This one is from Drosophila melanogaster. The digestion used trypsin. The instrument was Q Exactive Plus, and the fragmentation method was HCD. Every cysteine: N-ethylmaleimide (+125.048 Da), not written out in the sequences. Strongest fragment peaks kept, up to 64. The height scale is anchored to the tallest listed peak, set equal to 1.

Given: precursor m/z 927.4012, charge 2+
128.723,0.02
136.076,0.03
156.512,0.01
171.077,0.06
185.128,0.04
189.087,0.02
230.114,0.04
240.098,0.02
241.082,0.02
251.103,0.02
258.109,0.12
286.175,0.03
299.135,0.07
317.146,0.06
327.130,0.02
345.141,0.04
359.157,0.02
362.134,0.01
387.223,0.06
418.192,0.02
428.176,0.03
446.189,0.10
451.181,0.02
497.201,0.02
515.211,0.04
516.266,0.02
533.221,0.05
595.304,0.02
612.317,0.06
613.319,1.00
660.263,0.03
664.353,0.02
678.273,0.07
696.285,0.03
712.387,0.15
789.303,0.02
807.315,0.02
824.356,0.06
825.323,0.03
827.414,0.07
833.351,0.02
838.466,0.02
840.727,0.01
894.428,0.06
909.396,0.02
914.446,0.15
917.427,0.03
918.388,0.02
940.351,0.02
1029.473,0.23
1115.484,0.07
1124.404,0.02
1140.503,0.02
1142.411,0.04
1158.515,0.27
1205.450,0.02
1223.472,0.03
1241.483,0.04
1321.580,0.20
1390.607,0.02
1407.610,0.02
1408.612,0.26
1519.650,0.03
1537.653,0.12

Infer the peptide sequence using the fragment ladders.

The precursor appears at m/z 927.4012 with charge 2+; its neutral mass is 1852.788 Da.

y-ion series, C-terminus onward, starting at 19.018 (water plus a proton):
y1 185.128: +166.110 = R(+10.01)
y2 286.175: +101.047 = T
y3 387.223: +101.048 = T
y4 516.266: +129.043 = E
y5 613.319: +97.053 = P
y6 712.387: +99.068 = V
y7 827.414: +115.027 = D
y8 914.446: +87.032 = S
y9 1029.473: +115.027 = D
y10 1158.515: +129.042 = E
y11 1321.580: +163.065 = Y
y12 1408.612: +87.032 = S
y13 1537.653: +129.041 = E
Remainder from the last y ion to MH+: 316.14 = an open gap

Beginning at a proton (1.007), read the b ions from the N-terminus:
b2 189.087: +188.080 = possibly G + M, or S + T
b3 317.146: +128.059 = Q
b4 446.189: +129.043 = E
b5 533.221: +87.032 = S
b6 696.285: +163.064 = Y
b7 825.323: +129.038 = E
b8 940.351: +115.028 = D
b10 1142.411: +202.060 = possibly A + M, or D + S
b11 1241.483: +99.072 = V

Result: [188.080]QESYEDSDVPETTR(+10), incomplete where a mass is shown.

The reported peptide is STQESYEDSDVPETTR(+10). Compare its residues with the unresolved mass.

188.080 = ST (calculated 188.080)
Total: 1852.784 Da calculated, 1852.788 Da from the precursor.

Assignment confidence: 0.99
Peak identities:
185.13: y1
286.18: y2
387.22: y3
516.27: y4
613.32: y5
712.39: y6
827.41: y7
914.45: y8
1029.47: y9
1158.52: y10
1321.58: y11
1408.61: y12
1537.65: y13
189.09: b2
317.15: b3
446.19: b4
533.22: b5
696.29: b6
825.32: b7
940.35: b8
1142.41: b10
1241.48: b11
595.30: y5-H2O
1140.50: y10-H2O
1390.61: y12-H2O
1519.65: y13-H2O
824.36: y14-H2O^2
171.08: b2-H2O
299.14: b3-H2O
428.18: b4-H2O
515.21: b5-H2O
678.27: b6-H2O
807.32: b7-H2O
1124.40: b10-H2O
1223.47: b11-H2O
418.19: a4
918.39: precursor-H2O^2
230.11: int. TQ
240.10: int. QE-H2O
251.10: int. SY
258.11: int. QE
327.13: int. QES-H2O
345.14: int. QES
359.16: int. TQE
136.08: imm(Y)